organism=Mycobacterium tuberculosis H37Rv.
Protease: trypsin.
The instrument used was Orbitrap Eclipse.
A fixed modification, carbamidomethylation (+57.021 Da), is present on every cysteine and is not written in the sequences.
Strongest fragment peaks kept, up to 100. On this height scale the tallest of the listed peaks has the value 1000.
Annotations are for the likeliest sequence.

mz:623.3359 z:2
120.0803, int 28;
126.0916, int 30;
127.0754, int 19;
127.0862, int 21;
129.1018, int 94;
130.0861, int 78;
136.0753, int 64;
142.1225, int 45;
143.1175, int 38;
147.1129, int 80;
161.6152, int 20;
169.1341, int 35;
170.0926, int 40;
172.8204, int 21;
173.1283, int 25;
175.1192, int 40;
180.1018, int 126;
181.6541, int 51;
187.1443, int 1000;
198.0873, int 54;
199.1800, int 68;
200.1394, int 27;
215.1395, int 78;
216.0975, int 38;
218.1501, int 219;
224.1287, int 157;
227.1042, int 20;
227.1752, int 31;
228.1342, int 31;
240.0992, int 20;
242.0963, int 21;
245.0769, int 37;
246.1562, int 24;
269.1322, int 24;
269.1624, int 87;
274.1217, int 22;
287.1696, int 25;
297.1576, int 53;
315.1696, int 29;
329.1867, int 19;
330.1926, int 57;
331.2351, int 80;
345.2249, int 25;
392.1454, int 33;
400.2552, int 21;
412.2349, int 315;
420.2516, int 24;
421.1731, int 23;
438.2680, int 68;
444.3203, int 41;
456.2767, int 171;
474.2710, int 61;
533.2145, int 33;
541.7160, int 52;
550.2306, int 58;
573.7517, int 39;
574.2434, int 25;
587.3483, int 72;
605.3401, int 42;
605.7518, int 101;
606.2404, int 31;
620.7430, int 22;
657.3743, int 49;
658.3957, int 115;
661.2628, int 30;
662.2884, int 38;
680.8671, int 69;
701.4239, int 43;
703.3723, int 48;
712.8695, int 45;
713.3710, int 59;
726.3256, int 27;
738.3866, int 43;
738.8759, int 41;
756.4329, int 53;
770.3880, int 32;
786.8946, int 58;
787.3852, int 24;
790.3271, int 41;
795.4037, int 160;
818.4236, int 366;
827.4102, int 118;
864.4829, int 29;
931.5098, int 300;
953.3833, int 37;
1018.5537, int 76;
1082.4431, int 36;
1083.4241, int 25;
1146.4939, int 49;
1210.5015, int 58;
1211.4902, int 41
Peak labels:
mz,ion
175.1192,y1
198.0873,b3-H2O
216.0975,b3
246.1562,y2
297.1576,b4-H2O
315.1696,b4
345.2249,y3
474.2710,y4
587.3483,y5
658.3957,y6
818.4236,y7
931.5098,y8
Leading candidate: GGTVLCAIEVAR
Assignment confidence: 99%
Close rivals: nothing close
Mods: only the fixed ones
Molecular formula: C52H92N16O17S
Calculated mass: 1244.6547 Da
Share of listed intensity explained: 18%
Backbone bonds with an ion: 9 of 11
Protein: UTP--glucose-1-phosphate uridylyltransferase (galU, O05576)
Location: 159-170
Organism: Mycobacterium tuberculosis
Neutral mass: 1244.657 Da
Apparently also in the isolation window: TLNDM[+15.9949]RQEYEQLIAK (3+, m/z 623.31): y1 147.1129, b2 215.1395, y2 218.1501, y3 331.2351, y4 444.3203, y6 701.4239, y7 864.4829